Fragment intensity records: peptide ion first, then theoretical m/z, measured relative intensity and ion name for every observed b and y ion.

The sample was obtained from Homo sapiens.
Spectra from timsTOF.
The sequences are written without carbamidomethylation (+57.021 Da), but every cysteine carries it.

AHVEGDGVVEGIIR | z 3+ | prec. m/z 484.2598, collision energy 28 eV
308.17 34 b3
401.29 49 y3
437.21 19 b4
458.31 72 y4
494.24 35 b5
587.35 100 y5
609.26 32 b6
666.28 79 b7
686.42 95 y6
690.37 18 y13(2+)
765.35 84 b8
993.46 18 b10

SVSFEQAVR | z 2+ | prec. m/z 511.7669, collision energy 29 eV
274.14 10 b3
274.19 6 y2
345.22 5 y3
473.28 31 y4
550.25 6 b5
602.33 36 y5
678.31 5 b6
749.35 5 b7
749.39 13 y6
836.43 100 y7

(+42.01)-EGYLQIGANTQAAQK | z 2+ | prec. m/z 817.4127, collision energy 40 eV
229.08 25 b2
275.17 14 y2
346.21 35 y3
392.15 100 b3
417.25 46 y4
505.23 55 b4
545.30 28 y5
633.29 39 b5
646.35 39 y6
746.37 32 b6
760.39 26 y7
803.39 17 b7
831.43 43 y8
874.43 17 b8
888.45 82 y9
1001.54 72 y10
1129.60 33 y11
1359.65 35 b13

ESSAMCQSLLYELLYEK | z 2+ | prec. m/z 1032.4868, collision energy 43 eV
276.16 98 y2
375.15 44 b4
439.22 86 y3
506.19 100 b5
552.30 72 y4
665.39 95 y5
666.22 80 b6
794.28 44 b7
794.43 37 y6
881.31 49 b8
957.49 76 y7
994.40 30 b9
1070.58 58 y8
1107.48 46 b10
1183.66 46 y9
1270.54 30 b11
1270.69 66 y10
1398.75 49 y11
1399.59 58 b12
1558.78 46 y12
1625.76 36 b14

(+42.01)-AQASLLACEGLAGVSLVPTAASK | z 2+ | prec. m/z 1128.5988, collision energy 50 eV
242.11 28 b2
313.15 26 b3
376.22 29 y4
513.27 24 b5
574.32 100 y6
626.35 48 b6
673.39 25 y7
697.39 29 b7
786.47 18 y8
857.42 31 b8
873.50 39 y9
972.57 17 y10
986.46 11 b9
1029.59 26 y11
1043.48 18 b10
1100.63 26 y12
1156.57 31 b11
1213.72 13 y13
1227.60 35 b12
1270.74 26 y14
1284.63 24 b13
1383.69 15 b14
1559.81 24 y16
1630.85 13 y17

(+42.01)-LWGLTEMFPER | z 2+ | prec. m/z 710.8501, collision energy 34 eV
342.18 52 b2
399.20 91 b3
401.21 50 y3
512.29 44 b4
548.28 100 y4
613.33 19 b5
679.32 53 y5
742.38 47 b6
808.37 96 y6
909.41 39 y7
1022.50 44 y8
1079.52 81 y9
1265.60 31 y10

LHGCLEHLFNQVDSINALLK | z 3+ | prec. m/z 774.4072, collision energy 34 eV
251.15 59 b2
424.20 100 b7(2+)
480.74 77 b8(2+)
554.27 58 b9(2+)
558.36 52 y5
581.29 77 b5
611.30 64 b10(2+)
671.45 55 y6
675.32 53 b11(2+)
681.37 72 y12(2+)
710.33 20 b6
758.48 47 y7
825.89 47 b14(2+)
847.39 50 b7
873.50 77 y8
927.51 52 y16(2+)
939.45 78 b16(2+)
960.47 48 b8
972.57 47 y9
974.97 37 b17(2+)
1007.52 79 y17(2+)
1036.04 26 y18(2+)
1100.63 27 y10
1104.57 63 y19(2+)
1107.54 85 b9
1214.67 18 y11